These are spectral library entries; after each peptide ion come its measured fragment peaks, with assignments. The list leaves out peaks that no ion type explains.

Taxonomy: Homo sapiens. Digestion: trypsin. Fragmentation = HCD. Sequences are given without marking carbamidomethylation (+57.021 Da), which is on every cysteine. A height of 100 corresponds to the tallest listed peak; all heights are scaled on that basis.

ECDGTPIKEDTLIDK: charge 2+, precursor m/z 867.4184
-----
130.084 14% <y1-NH3>
147.110 29% <y1>
405.106 8% <b3>
444.118 16% <b4-H2O>
462.129 7% <b4>
488.307 11% <y4>
545.166 35% <b5-H2O>
563.177 11% <b5>
583.308 18% <int PIKED>
586.332 25% <y10++>
589.355 26% <y5>
642.219 7% <b6-H2O>
656.361 8% <y12-H2O++>
665.366 9% <y12++>
684.357 20% <int PIKEDT>
704.383 12% <y6>
755.301 6% <b7-H2O>
773.312 6% <b7>
815.414 15% <y7-H2O>
833.425 25% <y7>
858.413 14% <p-H2O++>
961.520 34% <y8>
1074.607 8% <y9>
1145.479 14% <b10>
1153.646 10% <y10-H2O>
1171.657 100% <y10>
1228.515 12% <b11-H2O>
1246.524 14% <b11>
1329.723 9% <y12>
1341.599 7% <b12-H2O>
1359.609 10% <b12>
1444.754 11% <y13>
-----
Certainty: 99%

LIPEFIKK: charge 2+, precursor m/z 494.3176
-----
129.103 16% <y1-H2O>
130.087 3% <y1-NH3>
147.113 8% <y1>
199.109 8% <int PE-CO>
199.181 80% <a2>
227.103 19% <int PE>
227.176 16% <b2>
242.187 4% <int IK>
257.198 3% <y2-H2O>
275.208 12% <y2>
277.119 2% <int EF>
372.228 10% <y6-H2O++>
374.172 35% <int PEF>
381.232 70% <y6++>
388.293 5% <y3>
389.253 1% <int FIK>
390.203 1% <int EFI>
487.256 16% <int IPEF>
517.349 1% <y4-H2O>
535.362 18% <y4>
615.351 8% <int PEFIK>
646.392 2% <y5-H2O>
664.404 12% <y5>
743.449 3% <y6-H2O>
761.458 100% <y6>
-----
Certainty: 99%

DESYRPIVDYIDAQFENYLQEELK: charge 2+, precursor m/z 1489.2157
-----
120.081 7% <imm(F)>
129.102 21% <y1-H2O>
130.086 11% <y1-NH3>
136.076 19% <imm(Y)>
147.113 30% <y1>
229.119 7% <int ID>
241.082 11% <int EE-H2O>
242.150 17% <int LQ>
242.186 5% <y2-H2O>
244.093 8% <int EN>
245.077 5% <b2>
249.123 5% <int FE-CO>
250.119 5% <int NY-CO>
258.108 20% <int QE>
259.093 9% <int EE>
260.197 42% <y2>
276.136 5% <int QF>
277.119 11% <int FE>
278.114 10% <int NY>
315.131 6% <int DAQ>
332.109 5% <b3>
369.141 8% <int QEE-H2O>
371.193 7% <int LQE>
371.228 35% <y3-H2O>
387.150 24% <int QEE>
389.239 25% <y3>
391.162 11% <int FEN>
391.198 7% <int NYL>
392.183 6% <int DYI>
407.157 9% <int ENY>
407.202 6% <int SYR>
425.241 5% <int PIVD>
462.201 6% <int DAQF>
477.161 7% <b4-H2O>
500.236 13% <int LQEE>
500.273 16% <y4-H2O>
518.281 42% <y4>
623.283 8% <a5>
628.332 13% <y5-H2O>
629.312 24% <y5-NH3>
646.339 39% <y5>
651.273 31% <b5>
733.849 5% <b12++>
759.423 34% <y6>
769.369 8% <b13++>
861.416 14% <b7>
906.927 9% <b15++>
922.487 25% <y7>
960.479 30% <b8>
1036.527 20% <y8>
1058.487 7% <b9-NH3>
1075.505 96% <b9>
1110.010 11% <b18++>
1165.588 11% <y9>
1238.568 25% <b10>
1312.654 11% <y10>
1323.664 20% <y21++>
1351.653 39% <b11>
1422.705 7% <y11-H2O>
1466.678 100% <b12>
1480.712 12% <p-NH3++>
1511.738 20% <y12>
1537.713 23% <b13>
1665.772 33% <b14>
1941.909 10% <b16>
-----
Certainty: 99%

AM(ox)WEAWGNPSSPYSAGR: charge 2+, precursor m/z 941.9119
-----
136.075 10% <imm(Y)>
155.081 4% <b2-CH4SO>
159.092 19% <imm(W)>
175.119 18% <y1>
219.080 36% <b2>
232.141 15% <y2>
303.176 10% <y3>
316.128 25% <int WE>
387.165 23% <int WEA>
405.157 11% <b3>
534.200 10% <b4>
541.242 7% <b5-CH4SO>
587.235 5% <b5-H2O>
605.235 17% <b5>
650.326 57% <y6>
737.355 9% <y7>
791.311 6% <b6>
824.396 6% <y8>
921.441 100% <y9>
1035.475 19% <y10>
1092.507 92% <y11>
1278.591 50% <y12>
1349.605 30% <y13>
-----
Certainty: 99%

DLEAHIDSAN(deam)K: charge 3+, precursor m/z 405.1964
-----
101.108 1% <imm(K)>
102.056 11% <imm(E)>
110.072 22% <imm(H)>
129.103 42% <y1-H2O>
130.087 21% <y1-NH3>
147.113 33% <y1>
173.092 3% <int EA-CO>
181.109 2% <int AH-CO>
183.077 1% <int EA-H2O>
185.056 2% <int DS-H2O>
201.089 6% <int EA>
201.124 100% <a2>
203.067 2% <int DS>
209.105 9% <int AH>
211.108 3% <b2-H2O>
223.156 5% <int HI-CO>
229.119 10% <b2>
244.130 7% <y2-H2O>
245.112 4% <y2-NH3>
251.151 7% <int HI>
262.141 24% <y2>
320.136 15% <int EAH-H2O>
333.178 3% <y3>
338.147 13% <int EAH>
366.178 3% <int HID>
384.188 3% <y7-H2O++>
393.195 21% <y7++>
420.212 10% <y4>
428.713 13% <y8++>
451.230 3% <int LEAH>
484.230 19% <y9-H2O++>
493.235 7% <y9++>
517.227 2% <y5-H2O>
535.238 14% <y5>
548.252 6% <b5-H2O>
566.257 4% <b5>
630.312 2% <y6-H2O>
648.322 15% <y6>
785.377 3% <y7>
-----
Certainty: 99%